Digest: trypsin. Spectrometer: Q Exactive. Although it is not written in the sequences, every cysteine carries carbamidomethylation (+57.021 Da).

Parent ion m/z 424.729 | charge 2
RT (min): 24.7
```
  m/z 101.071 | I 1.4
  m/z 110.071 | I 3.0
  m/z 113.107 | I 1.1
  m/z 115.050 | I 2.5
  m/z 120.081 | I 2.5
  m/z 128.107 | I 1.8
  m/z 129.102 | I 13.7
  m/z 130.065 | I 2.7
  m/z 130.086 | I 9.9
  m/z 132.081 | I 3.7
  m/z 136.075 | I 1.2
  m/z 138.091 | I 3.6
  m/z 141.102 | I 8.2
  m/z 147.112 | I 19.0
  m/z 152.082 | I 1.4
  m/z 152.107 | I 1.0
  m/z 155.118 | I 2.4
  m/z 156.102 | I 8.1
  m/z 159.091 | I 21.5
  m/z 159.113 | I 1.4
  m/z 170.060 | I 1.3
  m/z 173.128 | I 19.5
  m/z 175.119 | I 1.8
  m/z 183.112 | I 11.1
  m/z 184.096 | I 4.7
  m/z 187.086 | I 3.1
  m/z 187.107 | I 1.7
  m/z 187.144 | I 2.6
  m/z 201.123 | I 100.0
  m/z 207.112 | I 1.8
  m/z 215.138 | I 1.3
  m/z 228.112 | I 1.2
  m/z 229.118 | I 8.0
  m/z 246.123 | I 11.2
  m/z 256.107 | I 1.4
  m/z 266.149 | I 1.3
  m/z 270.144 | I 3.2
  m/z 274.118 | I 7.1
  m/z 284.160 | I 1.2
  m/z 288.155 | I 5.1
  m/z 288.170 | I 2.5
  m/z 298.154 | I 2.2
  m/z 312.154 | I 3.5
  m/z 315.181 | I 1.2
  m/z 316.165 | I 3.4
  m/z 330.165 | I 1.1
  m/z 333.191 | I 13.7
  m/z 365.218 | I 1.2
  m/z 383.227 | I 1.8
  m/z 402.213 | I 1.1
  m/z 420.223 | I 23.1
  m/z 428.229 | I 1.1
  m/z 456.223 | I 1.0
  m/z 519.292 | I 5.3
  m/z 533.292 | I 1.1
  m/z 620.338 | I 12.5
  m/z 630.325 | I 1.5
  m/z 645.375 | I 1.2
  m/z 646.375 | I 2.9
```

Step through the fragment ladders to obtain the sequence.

The neutral mass of the precursor (m/z 424.729, 2+) is 847.443 Da.

y ladder as read from the C-terminus, with water plus a proton (19.018) as the base:
y1 147.112: +128.094 = K
y2 333.191: +186.079 = W
y3 420.223: +87.032 = S
y4 519.292: +99.069 = V
y5 620.338: +101.046 = T
Remaining mass between the last y ion and MH+: 228.11 = a gap that fits D + L/I, or E + V, or M + P (order open)

b ions: N-terminus first, starting mass one proton (1.007):
b2 229.118: +228.111 = a gap that fits D + L/I, or E + V, or M + P (order open)
b3 330.165: +101.047 = T

Together the steps give {228.111}TVSWK, with each open stretch written as its mass.

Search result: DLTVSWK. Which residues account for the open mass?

The gap of 228.111 is DL, calculated 228.111.
Whole peptide: calculated 847.444 Da, measured 847.443.

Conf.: near certain, 98%
Fragment matches: [(201.123, "a2"), (420.223, "y3"), (159.091, "imm(W)"), (147.112, "y1"), (333.191, "y2"), (129.102, "y1-H2O"), (620.338, "y5"), (246.123, "int. SW-CO"), (130.086, "y1-NH3"), (229.118, "b2"), (274.118, "int. SW"), (519.292, "y4"), (288.155, "int. TVS"), (312.154, "b3-H2O"), (316.165, "y2-NH3"), (270.144, "int. TVS-H2O"), (187.144, "int. LT-CO"), (187.107, "int. VS"), (256.107, "int. SW-H2O"), (159.113, "int. VS-CO"), (215.138, "int. LT"), (315.181, "y2-H2O"), (330.165, "b3"), (402.213, "y3-H2O")]